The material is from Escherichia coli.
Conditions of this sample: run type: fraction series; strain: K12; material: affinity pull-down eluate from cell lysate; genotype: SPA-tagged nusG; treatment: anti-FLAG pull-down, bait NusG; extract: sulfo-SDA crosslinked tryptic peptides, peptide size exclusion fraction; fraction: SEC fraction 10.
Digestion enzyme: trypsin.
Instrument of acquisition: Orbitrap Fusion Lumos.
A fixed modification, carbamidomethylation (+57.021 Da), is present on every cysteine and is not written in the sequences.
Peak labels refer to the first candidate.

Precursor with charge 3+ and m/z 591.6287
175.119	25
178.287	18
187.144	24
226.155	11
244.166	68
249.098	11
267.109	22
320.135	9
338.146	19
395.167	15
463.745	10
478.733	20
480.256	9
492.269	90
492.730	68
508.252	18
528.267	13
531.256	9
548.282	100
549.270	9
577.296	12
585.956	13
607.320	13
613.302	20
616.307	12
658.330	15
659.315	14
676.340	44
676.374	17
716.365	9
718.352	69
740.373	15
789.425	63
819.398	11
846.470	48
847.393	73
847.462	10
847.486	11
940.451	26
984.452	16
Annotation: y1+ +R at 175.119 | y4+ +PFE at 548.282 | y5+ +Q at 676.340 | y6+ +L at 789.425 | y7++ +H at 463.745 | y8++ +E at 528.267 | b6+ at 718.352 | b7+ +E at 847.393 | b8+ +H at 984.452 | b8++ at 492.730 | b9++ +L at 549.270 | b10++ +Q at 613.302 | y4-NH3+ at 531.256 | y5-H2O+ at 658.330 | y5-NH3+ at 659.315 | a7+ at 819.398 | prec-NH3+++ at 585.956 | internal EH-H2O at 249.098 | internal EH at 267.109 | internal EHLQ at 508.252
Best hit: RTPFTDEHLQPFER [90%]
Modified residues: none; Elemental formula: C79H117N23O24; Theoretical neutral mass: 1771.8642 Da; Matched intensity: 58%; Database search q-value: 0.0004; Protein: Type I restriction enzyme EcoKI methylase subunit (hsdM, P08957); Order not shown by the fragments: R1-D6, P11-E13